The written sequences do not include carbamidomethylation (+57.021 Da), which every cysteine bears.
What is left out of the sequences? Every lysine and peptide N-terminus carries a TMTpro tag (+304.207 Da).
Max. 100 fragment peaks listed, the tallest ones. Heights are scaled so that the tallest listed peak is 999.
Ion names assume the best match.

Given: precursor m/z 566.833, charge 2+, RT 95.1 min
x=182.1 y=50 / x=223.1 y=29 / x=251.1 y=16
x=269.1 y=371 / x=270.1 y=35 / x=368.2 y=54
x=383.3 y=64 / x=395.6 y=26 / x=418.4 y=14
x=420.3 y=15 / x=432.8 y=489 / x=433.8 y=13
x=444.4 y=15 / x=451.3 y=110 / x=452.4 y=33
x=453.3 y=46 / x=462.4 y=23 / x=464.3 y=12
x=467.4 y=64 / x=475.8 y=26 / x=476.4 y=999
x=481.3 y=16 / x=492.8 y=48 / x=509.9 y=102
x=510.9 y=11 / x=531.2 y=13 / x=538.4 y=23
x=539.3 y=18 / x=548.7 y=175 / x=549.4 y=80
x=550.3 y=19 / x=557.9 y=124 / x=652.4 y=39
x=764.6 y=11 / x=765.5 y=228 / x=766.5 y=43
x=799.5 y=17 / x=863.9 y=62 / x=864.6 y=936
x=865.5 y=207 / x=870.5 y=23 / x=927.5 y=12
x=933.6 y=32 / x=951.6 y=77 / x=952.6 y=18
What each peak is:
y1: 182.1
y2: 269.1
y3: 368.2
prec-H2O++: 557.9
b3: 652.4
b4: 765.5
b4 isotope: 766.5
b5: 864.6
b5 isotope: 865.5
b6-H2O: 933.6
b6: 951.6
b6 isotope: 952.6
Peptide: LSFLVSY
Reliability: firm, 99%
Modified residues: only the fixed ones
Molecular formula: C49[13C]7H86N8[15N]2O14
Theoretical neutral mass: 1131.6501 Da
Matched intensity: 45%
Bonds covered: 4 of 6
Source protein: Glutamine--tRNA ligase (QARS1, P47897)
Residues: 69-75
Species: Homo sapiens
Precursor neutral mass: 1131.651 Da
Termini: one end was not made by the enzyme

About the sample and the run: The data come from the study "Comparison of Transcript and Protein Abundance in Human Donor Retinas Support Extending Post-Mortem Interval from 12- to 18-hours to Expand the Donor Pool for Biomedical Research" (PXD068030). Sample species: Homo sapiens. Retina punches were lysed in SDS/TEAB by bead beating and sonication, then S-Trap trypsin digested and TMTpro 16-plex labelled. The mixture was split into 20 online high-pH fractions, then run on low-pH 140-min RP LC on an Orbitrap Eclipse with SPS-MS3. Sample conditions: material: retina (macular punch inferior to fovea); mixed in multiplex: post-mortem interval 12 h and 18 h, 7 donors; fraction: high pH fraction 32% acetonitrile. Digested with trypsin. Note that the data were acquired on Orbitrap Eclipse with CID fragmentation. Expect fragment mass errors of up to 0.5 m/z.